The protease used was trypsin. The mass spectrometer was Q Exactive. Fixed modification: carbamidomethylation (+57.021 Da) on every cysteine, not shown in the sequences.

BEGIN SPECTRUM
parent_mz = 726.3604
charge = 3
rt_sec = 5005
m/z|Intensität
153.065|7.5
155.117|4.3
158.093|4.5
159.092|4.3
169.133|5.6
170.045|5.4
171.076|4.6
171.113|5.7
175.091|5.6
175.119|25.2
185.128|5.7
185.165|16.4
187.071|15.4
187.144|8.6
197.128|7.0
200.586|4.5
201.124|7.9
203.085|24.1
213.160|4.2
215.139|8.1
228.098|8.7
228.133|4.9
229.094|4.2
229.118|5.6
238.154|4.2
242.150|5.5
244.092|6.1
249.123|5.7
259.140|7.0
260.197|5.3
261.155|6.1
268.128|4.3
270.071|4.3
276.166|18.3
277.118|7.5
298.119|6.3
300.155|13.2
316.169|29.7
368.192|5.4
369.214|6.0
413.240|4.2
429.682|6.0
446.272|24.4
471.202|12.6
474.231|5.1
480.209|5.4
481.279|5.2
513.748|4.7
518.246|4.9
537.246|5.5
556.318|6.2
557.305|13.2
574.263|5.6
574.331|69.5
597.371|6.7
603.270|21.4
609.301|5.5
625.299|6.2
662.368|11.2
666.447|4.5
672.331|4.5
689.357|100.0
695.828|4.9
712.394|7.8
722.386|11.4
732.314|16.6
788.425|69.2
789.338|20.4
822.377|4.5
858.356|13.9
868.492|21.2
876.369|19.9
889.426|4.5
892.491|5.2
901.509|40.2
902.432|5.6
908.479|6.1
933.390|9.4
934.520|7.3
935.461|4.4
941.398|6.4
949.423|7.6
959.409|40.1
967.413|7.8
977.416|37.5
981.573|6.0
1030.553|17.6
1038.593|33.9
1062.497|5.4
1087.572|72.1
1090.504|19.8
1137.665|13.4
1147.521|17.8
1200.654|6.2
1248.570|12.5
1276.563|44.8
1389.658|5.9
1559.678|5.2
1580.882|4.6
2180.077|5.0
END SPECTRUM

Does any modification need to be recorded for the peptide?
No, there is none to report.

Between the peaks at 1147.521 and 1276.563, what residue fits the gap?
Difference 129.042, in line with glutamate (E) (residue mass 129.043).

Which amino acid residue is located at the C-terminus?
Arginine [R].

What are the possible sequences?
RESTEEGSTLGELVDQGITR
Estimated confidence: 99%
Runners-up: -

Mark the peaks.
158.093 = y1-17, 171.113 = internal LG, 175.119 = y1, 185.165 = internal LV-28, 187.071 = internal EG, 187.144 = internal TL-28, 197.128 = internal TL-18, 213.160 = internal LV, 215.139 = internal TL, 244.092 = internal DQ, 259.140 = y2-17, 276.166 = y2, 300.155 = internal LGE, 413.240 = internal LGEL, 429.682 = b8-18^2+, 446.272 = y4, 474.231 = b4, 480.209 = b9-18^2+, 556.318 = y5-18, 557.305 = y5-17, 574.263 = b11^2+, 574.331 = y5, 603.270 = b5, 672.331 = y6-17, 689.357 = y6, 732.314 = b6, 788.425 = y7, 789.338 = b7, 858.356 = b8-18, 876.369 = b8, 901.509 = y8, 949.423 = a9, 959.409 = b9-18, 977.416 = b9, 1030.553 = y9, 1087.572 = y10, 1090.504 = b10, 1147.521 = b11, 1200.654 = y11, 1248.570 = a12, 1276.563 = b12, 1389.658 = b13
Looks chimeric with: MALVGLGVDHTVLK, charge 2, m/z 726.92; its peaks: 203.085 = b2, 260.197 = y2, 316.169 = b3, 597.371 = y5, 712.394 = y6, 868.492 = y8, 981.573 = y9, 1038.593 = y10, 1137.665 = y11